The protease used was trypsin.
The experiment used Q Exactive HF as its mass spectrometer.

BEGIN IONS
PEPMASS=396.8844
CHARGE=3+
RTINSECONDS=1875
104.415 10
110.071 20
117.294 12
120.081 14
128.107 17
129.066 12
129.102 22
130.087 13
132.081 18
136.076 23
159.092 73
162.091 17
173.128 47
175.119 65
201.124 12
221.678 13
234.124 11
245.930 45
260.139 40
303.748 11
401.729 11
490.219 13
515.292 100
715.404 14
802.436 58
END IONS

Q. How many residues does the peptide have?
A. The peptide has 10 residues.

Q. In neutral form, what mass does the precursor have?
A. Taking the proton mass 1.00728 off the m/z and then multiplying by 3 gives 1187.631 Da.

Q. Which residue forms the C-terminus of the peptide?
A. Arginine, R.

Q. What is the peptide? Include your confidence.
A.
  VTWSTVPKDR (confident, 99%)

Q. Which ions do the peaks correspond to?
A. y_1 at 175.119, y_4 at 515.292, y_6 at 715.404, y_7 at 802.436, y_7++ at 401.729, b_2 at 201.124, a_2 at 173.128, imm. W at 159.092

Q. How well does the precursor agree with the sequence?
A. Error +1.3 ppm vs. calculated m/z 396.8839.

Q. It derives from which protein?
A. Neural cell adhesion molecule L1-like protein (CHL1, O00533), residues 828 to 837.

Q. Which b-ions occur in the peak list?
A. b2.

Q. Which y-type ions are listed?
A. y1, y4, y6 and y7.